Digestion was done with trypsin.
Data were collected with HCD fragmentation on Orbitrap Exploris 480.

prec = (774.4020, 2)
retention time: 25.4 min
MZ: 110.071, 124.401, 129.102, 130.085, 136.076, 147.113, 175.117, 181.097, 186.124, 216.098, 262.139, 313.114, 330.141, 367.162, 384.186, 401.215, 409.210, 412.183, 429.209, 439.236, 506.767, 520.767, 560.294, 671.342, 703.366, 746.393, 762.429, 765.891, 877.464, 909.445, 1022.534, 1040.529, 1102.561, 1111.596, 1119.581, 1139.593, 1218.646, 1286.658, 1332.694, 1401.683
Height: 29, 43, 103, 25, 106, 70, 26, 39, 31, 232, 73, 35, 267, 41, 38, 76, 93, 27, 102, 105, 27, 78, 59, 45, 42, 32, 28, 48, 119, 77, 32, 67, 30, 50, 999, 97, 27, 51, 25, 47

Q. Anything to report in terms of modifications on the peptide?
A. Negative.

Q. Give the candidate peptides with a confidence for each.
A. {"RHQQVIDYVFDK": "almost certain, 99%"}

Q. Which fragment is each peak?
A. y1 147.113 | y2 262.139 | y3 409.210 | y5 671.342 | b6 762.429 | b7 877.464 | b7^2 439.236 | b8 1040.529 | b8^2 520.767 | b9 1139.593 | b10 1286.658 | b11 1401.683 | y1-H2O 129.102 | y1-NH3 130.085 | a9 1111.596 | precursor-NH3^2 765.891 | immonium H 110.071 | immonium Y 136.076

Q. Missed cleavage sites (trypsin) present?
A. The count is 1, after R1.